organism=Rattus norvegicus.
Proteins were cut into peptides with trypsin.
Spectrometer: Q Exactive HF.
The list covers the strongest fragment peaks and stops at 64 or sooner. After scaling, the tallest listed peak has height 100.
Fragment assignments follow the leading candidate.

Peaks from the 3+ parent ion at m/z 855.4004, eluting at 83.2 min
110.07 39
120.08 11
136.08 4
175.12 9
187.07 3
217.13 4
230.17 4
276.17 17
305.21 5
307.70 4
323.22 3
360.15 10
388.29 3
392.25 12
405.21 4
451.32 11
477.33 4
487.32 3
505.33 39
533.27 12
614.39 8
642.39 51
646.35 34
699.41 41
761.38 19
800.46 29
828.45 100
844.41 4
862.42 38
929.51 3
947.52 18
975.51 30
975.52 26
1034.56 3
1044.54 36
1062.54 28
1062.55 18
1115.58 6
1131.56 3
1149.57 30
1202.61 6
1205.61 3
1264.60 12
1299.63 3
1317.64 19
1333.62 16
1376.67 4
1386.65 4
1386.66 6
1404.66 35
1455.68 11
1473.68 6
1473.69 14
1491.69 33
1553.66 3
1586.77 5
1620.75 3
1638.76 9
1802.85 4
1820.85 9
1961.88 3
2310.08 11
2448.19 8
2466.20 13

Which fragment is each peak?
828.45: b5, 642.39: b3, 699.41: b4, 110.07: imm. H, 505.33: b2, 862.42: y7, 1044.54: b7-H2O, 1404.66: b11-H3PO4, 646.35: y5, 1491.69: b12-H3PO4, 975.51: y8, 1149.57: y10, 800.46: a5, 1062.54: y9, 975.52: b6, 1317.64: b10-H3PO4, 761.38: y6, 1062.55: b7, 947.52: a6, 276.17: y2, 1333.62: y12-H3PO4, 533.27: y4, 1264.60: y11, 392.25: b1, 120.08: imm. F, 175.12: y1, 1820.85: b15-H3PO4, 1638.76: y15-H3PO4, 614.39: a3, 1202.61: b9-H3PO4, 1115.58: b8-H2O, 305.21: intact tag, 405.21: y3, 477.33: a2, 844.41: y7-H2O, 1961.88: y18-H3PO4, 187.07: int. GE, 1034.56: a7, 1131.56: y10-H2O, 487.32: b2-H2O

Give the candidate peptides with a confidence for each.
{"(tmtpro)-SLHGEFSAS(ph)DSSLTDIQETR": 0.95}